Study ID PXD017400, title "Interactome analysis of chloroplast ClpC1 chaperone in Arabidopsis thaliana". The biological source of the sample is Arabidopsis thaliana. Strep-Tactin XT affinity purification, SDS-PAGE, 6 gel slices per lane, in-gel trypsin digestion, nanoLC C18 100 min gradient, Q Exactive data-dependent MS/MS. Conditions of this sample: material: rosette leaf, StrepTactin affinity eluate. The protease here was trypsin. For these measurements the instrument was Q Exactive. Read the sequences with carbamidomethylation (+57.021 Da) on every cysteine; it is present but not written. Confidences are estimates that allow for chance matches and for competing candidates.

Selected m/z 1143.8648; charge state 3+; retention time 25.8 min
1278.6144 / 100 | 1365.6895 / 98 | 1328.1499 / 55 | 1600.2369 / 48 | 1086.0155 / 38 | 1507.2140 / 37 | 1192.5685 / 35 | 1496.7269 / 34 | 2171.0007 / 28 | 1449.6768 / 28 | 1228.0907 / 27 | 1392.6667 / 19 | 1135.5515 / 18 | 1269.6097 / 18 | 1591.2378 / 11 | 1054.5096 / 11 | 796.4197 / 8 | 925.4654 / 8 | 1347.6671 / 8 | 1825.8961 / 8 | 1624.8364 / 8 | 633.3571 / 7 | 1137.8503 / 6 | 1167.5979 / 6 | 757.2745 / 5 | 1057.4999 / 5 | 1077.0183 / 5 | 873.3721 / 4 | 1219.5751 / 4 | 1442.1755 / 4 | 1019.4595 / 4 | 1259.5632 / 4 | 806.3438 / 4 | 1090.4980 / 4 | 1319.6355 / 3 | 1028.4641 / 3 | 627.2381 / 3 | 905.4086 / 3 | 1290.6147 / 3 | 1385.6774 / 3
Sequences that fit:
1) MVGEN(+0.98)NEVTANVGGGSSSNKMPTLEEYGTNLTK: fair
2) MVGENN(+0.98)EVTANVGGGSSSNKMPTLEEYGTNLTK: speculative
The fragments leave the site open.
Protein match: Chaperone protein ClpC1, chloroplastic (CLPC1, Q9FI56) | Measured neutral mass: 3428.573 Da
Labelled peaks, assuming the first: 1278.6144 -> y25^2+ | 1365.6895 -> y12 | 1328.1499 -> y26^2+ | 1600.2369 -> y31^2+ | 1086.0155 -> y21^2+ | 1507.2140 -> y29^2+ | 1192.5685 -> y23^2+ | 1496.7269 -> y13 | 2171.0007 -> y21 | 1449.6768 -> y28^2+ | 1228.0907 -> y24^2+ | 1392.6667 -> y27^2+ | 1135.5515 -> y22^2+ | 1269.6097 -> y25-H2O^2+ | 1591.2378 -> y31-H2O^2+ | 1054.5096 -> y9 | 796.4197 -> y7 | 925.4654 -> y8 | 1347.6671 -> y12-H2O | 1825.8961 -> y16 | 1624.8364 -> y14 | 633.3571 -> y6 | 1137.8503 -> precursor-H2O^3+ | 1167.5979 -> y10 | 757.2745 -> b7-H2O | 1057.4999 -> y20^2+ | 1077.0183 -> y21-H2O^2+ | 1219.5751 -> y24-NH3^2+ | 1259.5632 -> b12 | 1319.6355 -> y26-NH3^2+